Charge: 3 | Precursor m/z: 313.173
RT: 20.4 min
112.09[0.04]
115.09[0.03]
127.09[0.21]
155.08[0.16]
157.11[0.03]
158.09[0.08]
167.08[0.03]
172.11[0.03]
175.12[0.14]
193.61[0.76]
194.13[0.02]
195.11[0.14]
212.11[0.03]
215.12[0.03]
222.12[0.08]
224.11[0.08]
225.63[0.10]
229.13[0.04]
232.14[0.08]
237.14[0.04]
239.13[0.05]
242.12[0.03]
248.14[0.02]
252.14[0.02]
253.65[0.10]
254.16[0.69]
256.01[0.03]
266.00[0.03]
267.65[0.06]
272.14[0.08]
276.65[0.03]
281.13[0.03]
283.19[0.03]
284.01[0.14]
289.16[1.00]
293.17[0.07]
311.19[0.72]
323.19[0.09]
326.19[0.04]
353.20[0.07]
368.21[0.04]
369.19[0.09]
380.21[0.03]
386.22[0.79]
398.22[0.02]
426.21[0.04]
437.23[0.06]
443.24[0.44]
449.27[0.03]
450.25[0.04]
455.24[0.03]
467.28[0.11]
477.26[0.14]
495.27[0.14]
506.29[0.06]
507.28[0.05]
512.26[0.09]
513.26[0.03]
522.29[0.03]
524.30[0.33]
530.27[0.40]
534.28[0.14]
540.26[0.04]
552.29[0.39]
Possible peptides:
1) RPGPSGPGGR 0.99
Modifications: none
Chemical formula: C38H64N16O12
Share of listed intensity explained: 85%
Identified fragments:
112.09[0.04] "imm(R-NH3)"
115.09[0.03] "?"
127.09[0.21] "int. PG-CO"
155.08[0.16] "int. PG"
157.11[0.03] "y1-H2O"
158.09[0.08] "y1-NH3"
167.08[0.03] "?"
172.11[0.03] "?"
175.12[0.14] "y1"
193.61[0.76] "y4 2+"
194.13[0.02] "?"
195.11[0.14] "?"
212.11[0.03] "int. GPG"
215.12[0.03] "y2-NH3"
222.12[0.08] "y5 2+"
224.11[0.08] "int. GPS-H2O"
225.63[0.10] "?"
229.13[0.04] "?"
232.14[0.08] "y2"
237.14[0.04] "b2-NH3"
239.13[0.05] "b5-H2O 2+"
242.12[0.03] "int. GPS"
248.14[0.02] "b5 2+"
252.14[0.02] "int. PGP"
253.65[0.10] "?"
254.16[0.69] "b2"
256.01[0.03] "?"
266.00[0.03] "?"
267.65[0.06] "b6-H2O 2+"
272.14[0.08] "y3-NH3"
276.65[0.03] "b6 2+"
281.13[0.03] "?"
283.19[0.03] "a3"
284.01[0.14] "?"
289.16[1.00] "y3"
293.17[0.07] "b3-H2O"
311.19[0.72] "b3"
323.19[0.09] "?"
326.19[0.04] "?"
353.20[0.07] "?"
368.21[0.04] "y4-H2O"
369.19[0.09] "y4-NH3"
380.21[0.03] "?"
386.22[0.79] "y4"
398.22[0.02] "?"
426.21[0.04] "y5-NH3"
437.23[0.06] "?"
443.24[0.44] "y5"
449.27[0.03] "?"
450.25[0.04] "?"
455.24[0.03] "?"
467.28[0.11] "a5"
477.26[0.14] "b5-H2O"
495.27[0.14] "b5"
506.29[0.06] "?"
507.28[0.05] "?"
512.26[0.09] "y6-H2O"
513.26[0.03] "?"
522.29[0.03] "?"
524.30[0.33] "a6"
530.27[0.40] "y6"
534.28[0.14] "b6-H2O"
540.26[0.04] "?"
552.29[0.39] "b6"

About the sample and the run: The sample was sourced from Homo sapiens. Proteins were subjected to digestion with trypsin. Fragmentation | HCD.